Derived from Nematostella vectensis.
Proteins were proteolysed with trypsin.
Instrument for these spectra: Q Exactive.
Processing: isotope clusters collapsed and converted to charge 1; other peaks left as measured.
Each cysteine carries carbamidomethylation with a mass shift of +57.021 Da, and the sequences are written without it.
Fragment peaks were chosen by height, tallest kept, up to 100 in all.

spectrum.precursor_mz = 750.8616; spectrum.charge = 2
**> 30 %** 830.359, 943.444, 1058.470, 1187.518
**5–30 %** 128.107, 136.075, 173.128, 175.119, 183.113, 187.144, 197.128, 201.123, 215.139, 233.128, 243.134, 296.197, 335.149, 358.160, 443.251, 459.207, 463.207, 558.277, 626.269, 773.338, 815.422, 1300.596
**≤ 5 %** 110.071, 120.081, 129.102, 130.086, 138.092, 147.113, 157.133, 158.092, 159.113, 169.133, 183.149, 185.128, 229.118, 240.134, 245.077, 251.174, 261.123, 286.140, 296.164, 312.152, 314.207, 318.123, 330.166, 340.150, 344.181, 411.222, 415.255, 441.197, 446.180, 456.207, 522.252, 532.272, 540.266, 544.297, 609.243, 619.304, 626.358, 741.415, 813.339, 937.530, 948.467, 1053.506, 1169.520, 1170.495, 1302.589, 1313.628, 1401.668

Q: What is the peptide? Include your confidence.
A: VTLEDIGFYQCR - 0.99

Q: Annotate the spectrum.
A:
y6: 830.359
y8: 1058.470
y7: 943.444
y9: 1187.518
internal-LED: 358.160
b3-18: 296.197
y4: 626.269
b2: 201.123
y5: 773.338
a2: 173.128
y10: 1300.596
internal-TL: 215.139
b2-18: 183.113
internal-TL-28: 187.144
internal-LE: 243.134
y3: 463.207
internal-TLED: 459.207
b5: 558.277
b4: 443.251
imm Y: 136.075
y2: 335.149
y1: 175.119
internal-TL-18: 197.128
b5-18: 540.266
internal-TLE: 344.181
internal-ED: 245.077
imm F: 120.081
y2-17: 318.123
b3: 314.207
y3-17: 446.180
internal-DI: 229.118
y9-17: 1170.495
internal-LED-18: 340.150
y4-17: 609.243
y1-17: 158.092
internal-DIG: 286.140
a4: 415.255
y6-17: 813.339

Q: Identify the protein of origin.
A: Ig-like domain-containing protein (NEMVEDRAFT_v1g241044, A7RVU3), residues 99 to 110 (not unique: other genes encoding it, 2).

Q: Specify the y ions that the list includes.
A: y1, y2, y3, y4, y5, y6, y7, y8, y9 and y10.

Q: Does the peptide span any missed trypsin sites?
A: Count: 0.